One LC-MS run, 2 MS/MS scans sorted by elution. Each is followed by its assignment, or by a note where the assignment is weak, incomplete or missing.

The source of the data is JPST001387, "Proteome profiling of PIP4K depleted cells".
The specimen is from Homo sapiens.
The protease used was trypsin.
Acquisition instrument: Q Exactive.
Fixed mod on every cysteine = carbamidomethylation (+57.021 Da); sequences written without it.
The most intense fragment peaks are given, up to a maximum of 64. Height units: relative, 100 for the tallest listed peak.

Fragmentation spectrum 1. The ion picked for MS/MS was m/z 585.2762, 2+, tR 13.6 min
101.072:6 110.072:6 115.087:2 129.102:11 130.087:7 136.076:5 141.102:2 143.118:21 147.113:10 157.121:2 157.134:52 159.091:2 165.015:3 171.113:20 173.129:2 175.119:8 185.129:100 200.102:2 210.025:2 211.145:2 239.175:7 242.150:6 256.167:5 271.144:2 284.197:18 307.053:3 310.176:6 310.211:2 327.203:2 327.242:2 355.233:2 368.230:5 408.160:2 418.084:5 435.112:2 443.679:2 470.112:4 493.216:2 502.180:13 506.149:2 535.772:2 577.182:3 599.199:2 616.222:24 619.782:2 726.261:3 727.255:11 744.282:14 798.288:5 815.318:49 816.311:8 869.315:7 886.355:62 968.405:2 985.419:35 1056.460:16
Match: unassigned

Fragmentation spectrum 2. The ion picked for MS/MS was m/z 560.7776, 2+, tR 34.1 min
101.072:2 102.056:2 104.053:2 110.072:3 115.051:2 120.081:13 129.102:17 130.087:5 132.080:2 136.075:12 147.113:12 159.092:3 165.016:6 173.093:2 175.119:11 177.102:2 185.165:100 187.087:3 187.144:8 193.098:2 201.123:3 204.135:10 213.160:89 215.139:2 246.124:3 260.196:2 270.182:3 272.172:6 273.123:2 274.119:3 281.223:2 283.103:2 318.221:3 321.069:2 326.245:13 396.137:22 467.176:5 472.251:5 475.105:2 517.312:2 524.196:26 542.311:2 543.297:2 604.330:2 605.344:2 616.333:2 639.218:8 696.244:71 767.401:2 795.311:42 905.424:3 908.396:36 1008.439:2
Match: not identified